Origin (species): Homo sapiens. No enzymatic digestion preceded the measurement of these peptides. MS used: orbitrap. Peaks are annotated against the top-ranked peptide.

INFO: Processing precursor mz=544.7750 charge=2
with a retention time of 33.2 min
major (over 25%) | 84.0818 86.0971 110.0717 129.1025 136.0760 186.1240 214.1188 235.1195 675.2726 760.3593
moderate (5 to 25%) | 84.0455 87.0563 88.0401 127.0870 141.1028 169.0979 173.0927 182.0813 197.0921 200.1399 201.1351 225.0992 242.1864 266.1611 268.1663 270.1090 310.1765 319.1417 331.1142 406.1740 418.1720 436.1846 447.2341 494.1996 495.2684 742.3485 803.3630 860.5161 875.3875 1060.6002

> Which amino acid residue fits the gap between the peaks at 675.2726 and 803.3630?
For a gap of 128.0904, the match is lysine (K), with residue mass 128.0950.

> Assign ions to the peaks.
182.0813 [y1] | 319.1417 [y2] | 406.1740 [y3] | 675.2726 [y6] | 803.3630 [y7] | 173.0927 [b2] | 268.1663 [b3-H2O] | 270.1090 [int GPD] | 84.0818 [K-NH3 immonium] | 86.0971 [L/I immonium] | 88.0401 [D immonium] | 110.0717 [H immonium] | 136.0760 [Y immonium]

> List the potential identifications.
ATLKGPDSHY, near certain